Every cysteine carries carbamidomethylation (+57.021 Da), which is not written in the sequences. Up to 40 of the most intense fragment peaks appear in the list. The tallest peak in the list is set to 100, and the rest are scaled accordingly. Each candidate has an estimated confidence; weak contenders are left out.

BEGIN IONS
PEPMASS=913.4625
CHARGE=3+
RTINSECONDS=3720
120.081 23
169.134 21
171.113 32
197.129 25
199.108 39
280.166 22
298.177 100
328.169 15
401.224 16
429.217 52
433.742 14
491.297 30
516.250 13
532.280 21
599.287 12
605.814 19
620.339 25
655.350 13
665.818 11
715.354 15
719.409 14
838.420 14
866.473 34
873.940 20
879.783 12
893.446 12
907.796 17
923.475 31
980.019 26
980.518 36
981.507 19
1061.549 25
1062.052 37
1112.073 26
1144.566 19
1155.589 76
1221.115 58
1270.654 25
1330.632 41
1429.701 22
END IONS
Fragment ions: imm F (120.081) | internal PV-CO (169.134) | a2 (171.113) | internal PV (197.129) | b2 (199.108) | b3-H2O (280.166) | b3 (298.177) | internal PVM (328.169) | a4 (401.224) | b4 (429.217) | y7^2 (433.742) | y4 (491.297) | b5 (516.250) | b6-H2O (599.287) | y5 (620.339) | y11^2 (665.818) | y12^2 (715.354) | y6 (719.409) | y14^2 (838.420) | y7 (866.473) | y15^2 (873.940) | y23^3 (879.783) | b8 (893.446) | precursor-NH3^3 (907.796) | y16^2 (923.475) | y17^2 (980.019) | y17^2 M+1 (980.518) | y8 (981.507) | y18^2 (1061.549) | y18^2 M+1 (1062.052) | y19^2 (1112.073) | y9 (1144.566) | y20^2 (1155.589) | y21^2 (1221.115) | y22^2 (1270.654) | y11 (1330.632) | y12 (1429.701)
Best match: TPVMSTYLVAFVVGEYDFVETRSK
Reliability: confident
Other contenders: none found
Modified residues: none; Mass error: -0.6 ppm; Matched intensity: 95%; Protein: Puromycin-sensitive aminopeptidase (NPEPPS, P55786); Location: 238-261; Neutral mass: 2737.366 Da; Residues whose order the peaks leave open: F11-V12, G14-E15, T21-K24

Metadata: The sample derives from Homo sapiens. The protease used was trypsin. Note that fragmentation was by HCD.